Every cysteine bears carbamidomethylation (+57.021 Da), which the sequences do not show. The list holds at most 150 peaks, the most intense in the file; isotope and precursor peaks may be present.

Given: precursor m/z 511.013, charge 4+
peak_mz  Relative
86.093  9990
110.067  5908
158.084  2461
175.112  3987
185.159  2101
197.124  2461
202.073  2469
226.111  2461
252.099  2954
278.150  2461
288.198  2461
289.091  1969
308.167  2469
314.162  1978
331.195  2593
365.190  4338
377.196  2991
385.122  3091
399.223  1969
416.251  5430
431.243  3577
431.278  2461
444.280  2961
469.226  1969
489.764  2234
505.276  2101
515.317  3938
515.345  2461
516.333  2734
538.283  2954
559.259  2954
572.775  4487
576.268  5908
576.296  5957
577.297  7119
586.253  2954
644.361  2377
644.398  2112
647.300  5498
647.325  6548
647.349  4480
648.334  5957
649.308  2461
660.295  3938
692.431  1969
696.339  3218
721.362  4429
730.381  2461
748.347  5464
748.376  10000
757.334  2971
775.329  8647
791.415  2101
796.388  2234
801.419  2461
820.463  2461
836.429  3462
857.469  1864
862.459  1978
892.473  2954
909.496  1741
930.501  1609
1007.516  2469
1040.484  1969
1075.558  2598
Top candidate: NSAEAIIHGLSSLTACQLR, highly likely, 90%
Modifications: only the fixed ones
Elemental formula: C85H145N27O29S
Monoisotopic mass: 2040.0422 Da
Matched intensity: 23%
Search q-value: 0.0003
Protein match: Telomeric repeat-binding factor 1 (TERF1, P54274)
Residues: 103-121
Protein's organism: Homo sapiens
Residues the ladder does not order: N1-E4, A5-H8, G9-S12, C16-Q17, L18-R19
Fragment matches: y6 (748.38) | y5 (647.33) | y4 (576.30) | b13 2+ (647.35) | y7 2+ (431.24) | b8 (836.43) | b11-H2O 2+ (538.28) | y4-NH3 (559.26) | b11-H2O (1075.56) | y2 (288.20) | y6-H2O (730.38) | y15 2+ (820.46) | y8-H2O (930.50)

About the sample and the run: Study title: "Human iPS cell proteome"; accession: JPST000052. The sample comes from Homo sapiens. Experimental condition: strain: 201B7 (induced pluripotent stem cell line); material: cells. Protease for the digest: trypsin. The mass spectrometer was TripleTOF 5600.